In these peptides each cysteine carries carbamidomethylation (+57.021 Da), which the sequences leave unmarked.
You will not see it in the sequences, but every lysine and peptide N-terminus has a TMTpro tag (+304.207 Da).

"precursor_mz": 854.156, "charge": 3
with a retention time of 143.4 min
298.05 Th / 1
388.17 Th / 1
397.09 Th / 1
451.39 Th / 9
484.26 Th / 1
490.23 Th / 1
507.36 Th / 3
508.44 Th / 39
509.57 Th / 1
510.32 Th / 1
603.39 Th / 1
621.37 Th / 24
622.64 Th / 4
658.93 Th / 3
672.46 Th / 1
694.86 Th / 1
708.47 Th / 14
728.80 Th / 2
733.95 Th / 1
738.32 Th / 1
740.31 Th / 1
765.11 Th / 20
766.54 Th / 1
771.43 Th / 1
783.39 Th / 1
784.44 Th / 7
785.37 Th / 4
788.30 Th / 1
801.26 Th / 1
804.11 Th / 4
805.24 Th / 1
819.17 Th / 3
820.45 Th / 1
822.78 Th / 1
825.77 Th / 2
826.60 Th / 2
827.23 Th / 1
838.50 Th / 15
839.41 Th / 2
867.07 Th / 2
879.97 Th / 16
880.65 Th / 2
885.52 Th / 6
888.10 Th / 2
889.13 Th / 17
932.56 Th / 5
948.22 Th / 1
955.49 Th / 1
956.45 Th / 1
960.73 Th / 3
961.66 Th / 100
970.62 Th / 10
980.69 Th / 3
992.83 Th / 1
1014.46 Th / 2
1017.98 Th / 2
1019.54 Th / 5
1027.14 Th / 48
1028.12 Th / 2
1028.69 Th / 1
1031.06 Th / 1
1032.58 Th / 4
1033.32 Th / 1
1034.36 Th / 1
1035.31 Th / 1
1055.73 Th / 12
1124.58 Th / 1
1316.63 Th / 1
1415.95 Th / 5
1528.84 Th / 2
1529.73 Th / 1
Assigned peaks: [(451.39, "y1 +K"), (508.44, "y2 +G"), (621.37, "y3 +L"), (784.44, "y4 +Y"), (885.52, "y5 +T"), (1032.58, "y6 +F"), (932.56, "b6"), (1019.54, "b7 +S"), (1415.95, "b11"), (708.47, "b11^2"), (1528.84, "b12 +L"), (765.11, "b12^2"), (838.50, "b13^2 +F"), (889.13, "b14^2 +T"), (970.62, "b15^2 +Y"), (1027.14, "b16^2 +L"), (1055.73, "b17^2 +G"), (879.97, "b14-18^2"), (961.66, "b15-18^2"), (1017.98, "b16-18^2"), (509.57, "y2+i"), (785.37, "y4+i"), (1529.73, "b12+i")]
Potential peptides:
* LQSGELSPEAVLFTYLGK (firm)
Modifications: only the fixed ones
Chemical formula: C106[13C]14H192N22[15N]4O34
Calculated mass: 2559.4445 Da
Intensity explained: 83%
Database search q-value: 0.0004
Protein: Fatty-acid amide hydrolase 1 (Faah, O08914)
Position in protein: 86-103

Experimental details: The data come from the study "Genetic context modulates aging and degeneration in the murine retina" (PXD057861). Source organism: Mus musculus. Proteomics part of a multi-omics study of retinal aging across nine genetically diverse mouse strains (C57BL/6J, 129S1/SvImJ, NZO/HlLtJ, WSB/EiJ, CAST/EiJ, PWK/PhJ, NOD/ShiLtJ, A/J, BALB/cJ) at 4, 12 and 18+ months in both sexes. Retinal samples were randomized into TMTpro 16-plex multiplexes with a pooled carrier channel, so each run mixes strains and ages. Half retinas extracted in methanol:acetonitrile:water, protein pellets resolubilized, reduced, alkylated, trypsin digested, C18 cleaned, TMTpro 16-plex labelled with pooled carrier; nanoLC 180 min on Orbitrap Eclipse with FAIMS, SPS MS3 real-time search, positive mode. Digestion enzyme: trypsin. These are CID spectra acquired on Orbitrap Eclipse. Fragment masses are of low resolution, good to about 0.5 m/z.